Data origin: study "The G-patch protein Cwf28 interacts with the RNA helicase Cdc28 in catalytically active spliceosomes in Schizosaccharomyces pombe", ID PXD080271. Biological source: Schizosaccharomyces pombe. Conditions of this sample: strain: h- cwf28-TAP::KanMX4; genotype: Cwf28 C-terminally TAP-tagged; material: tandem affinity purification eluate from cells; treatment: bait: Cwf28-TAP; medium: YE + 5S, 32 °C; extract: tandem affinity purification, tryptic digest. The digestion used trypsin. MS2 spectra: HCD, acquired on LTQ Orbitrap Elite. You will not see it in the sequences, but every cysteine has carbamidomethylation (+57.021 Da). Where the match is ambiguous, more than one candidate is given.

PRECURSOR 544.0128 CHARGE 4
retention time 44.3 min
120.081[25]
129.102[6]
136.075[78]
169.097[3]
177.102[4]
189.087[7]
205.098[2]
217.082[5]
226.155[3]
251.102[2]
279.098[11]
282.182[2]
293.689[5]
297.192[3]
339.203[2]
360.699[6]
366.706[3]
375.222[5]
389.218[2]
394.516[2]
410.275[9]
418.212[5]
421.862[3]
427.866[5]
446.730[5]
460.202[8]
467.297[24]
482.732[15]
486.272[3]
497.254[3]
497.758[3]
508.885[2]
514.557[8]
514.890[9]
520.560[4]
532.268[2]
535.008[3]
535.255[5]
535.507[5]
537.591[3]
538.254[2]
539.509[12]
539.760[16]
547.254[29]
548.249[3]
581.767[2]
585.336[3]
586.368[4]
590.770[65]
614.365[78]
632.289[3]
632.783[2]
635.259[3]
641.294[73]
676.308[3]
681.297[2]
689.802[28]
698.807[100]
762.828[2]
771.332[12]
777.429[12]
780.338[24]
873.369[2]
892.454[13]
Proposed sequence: KPAIGFYDTSEEDRQNFR (prob. 99%)
PTMs: none; Chemical formula: C95H141N27O32; Calculated mass: 2172.0236 Da; Share of listed intensity explained: 89%; Bonds covered: 12 of 17; Source protein: Pre-mRNA-splicing factor cdc5 (cdc5, P39964); Species: Schizosaccharomyces pombe; Neutral mass: 2172.022 Da; Order not shown by the fragments: K1-P2, R14-R18
Fragment annotation: imm. F (120.081) | imm. Y (136.075) | internal-PA (169.097) | internal-GF-CO (177.102) | internal-TS (189.087) | internal-GF (205.098) | internal-DT (217.082) | b2 (226.155) | internal-YD-CO (251.102) | internal-YD (279.098) | internal-PAI (282.182) | b3 (297.192) | internal-PAIG (339.203) | y5++ (360.699) | b7++ (389.218) | b4 (410.275) | y6++ (418.212) | y10+++ (427.866) | b8++ (446.730) | b5 (467.297) | y7++ (482.732) | internal-PAIGF (486.272) | b9++ (497.254) | b9++ iso1 (497.758) | y12+++ (520.560) | y8-H2O++ (538.254) | p-H2O++++ (539.509) | p-NH3++++ (539.760) | y8++ (547.254) | y9-H2O++ (581.767) | a6 (586.368) | y9++ (590.770) | b6 (614.365) | y10-H2O++ (632.289) | y10-NH3++ (632.783) | y10++ (641.294) | y11-H2O++ (689.802) | y11++ (698.807) | y12-H2O++ (771.332) | b7 (777.429) | y12++ (780.338) | b8 (892.454)